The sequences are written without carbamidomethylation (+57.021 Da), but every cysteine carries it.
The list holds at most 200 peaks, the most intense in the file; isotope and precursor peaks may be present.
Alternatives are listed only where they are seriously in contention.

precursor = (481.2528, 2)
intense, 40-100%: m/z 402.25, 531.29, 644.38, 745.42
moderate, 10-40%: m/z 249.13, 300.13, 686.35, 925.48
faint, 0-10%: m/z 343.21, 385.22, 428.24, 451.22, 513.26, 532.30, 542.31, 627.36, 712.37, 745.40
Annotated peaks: y4 at 402.25; y5 at 531.29; y6 at 644.38; y7 at 745.42; y4-NH3 at 385.22
ID: DTTIEGLGR
Posterior probability: 99%
Modifications: none | Mass error: +3.6 ppm | Backbone bonds with an ion: 4 of 8 | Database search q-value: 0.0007 | Measured neutral mass: 960.491 Da

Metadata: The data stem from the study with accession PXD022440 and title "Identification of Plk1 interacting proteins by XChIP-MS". The sample was obtained from Xenopus laevis. The study asks which chromatin-bound and nuclear proteins interact with Polo-like kinase 1 during unperturbed DNA replication in Xenopus egg extracts. Sperm nuclei replicated in extract for 15 or 60 minutes were cross-linked, their chromatin was sheared, and it was immunoprecipitated with anti-Plk1 or pre-immune control serum before shotgun proteomics. Experimental condition: material: chromatin immunoprecipitate from sperm nuclei replicated in egg extract; extract: formaldehyde cross-linked chromatin immunoprecipitation, in-gel tryptic digest. The peptides come from proteins digested with trypsin. Measured on TripleTOF 4600.